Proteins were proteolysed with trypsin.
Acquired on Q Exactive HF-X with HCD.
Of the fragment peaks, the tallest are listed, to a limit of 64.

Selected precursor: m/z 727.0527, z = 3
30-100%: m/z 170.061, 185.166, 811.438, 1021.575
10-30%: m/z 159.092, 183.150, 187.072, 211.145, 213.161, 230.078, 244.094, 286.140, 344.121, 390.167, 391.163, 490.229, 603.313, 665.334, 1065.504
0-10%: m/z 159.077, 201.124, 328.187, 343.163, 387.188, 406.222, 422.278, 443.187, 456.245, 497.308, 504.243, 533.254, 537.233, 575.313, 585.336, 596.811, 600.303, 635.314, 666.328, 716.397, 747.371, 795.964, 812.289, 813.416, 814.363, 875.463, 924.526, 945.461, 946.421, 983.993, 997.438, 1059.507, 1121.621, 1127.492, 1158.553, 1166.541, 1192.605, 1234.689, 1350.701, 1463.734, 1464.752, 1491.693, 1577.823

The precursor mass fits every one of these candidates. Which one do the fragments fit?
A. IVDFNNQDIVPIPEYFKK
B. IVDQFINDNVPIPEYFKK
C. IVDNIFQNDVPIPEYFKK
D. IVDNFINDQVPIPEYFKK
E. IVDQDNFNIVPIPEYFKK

Candidate B. Totals of matched b and y ions: 11 for A, 16 for B, 10 for C, 10 for D and 12 for E.

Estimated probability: 99%
Peak identities:
mz,ion
422.28,y3
585.34,y4
811.44,y6
406.22,y6 2+
924.53,y7
1021.58,y8
1234.69,y10
1463.73,y12
983.99,y16 2+
213.16,b2
328.19,b3
456.25,b4
603.31,b5
716.40,b6
945.46,b8
1059.51,b9
813.42,b7-NH3
1350.70,b12-H2O
185.17,a2
183.15,int. PI-CO
211.15,int. PI
230.08,int. ND
244.09,int. DQ
343.16,int. VDQ
344.12,int. NDN
390.17,int. PEY
391.16,int. DQF
443.19,int. NDNV
490.23,int. VDQF
504.24,int. DQFI
537.23,int. PEYF
600.30,int. PIPEY
665.33,int. PEYFK
747.37,int. PIPEYF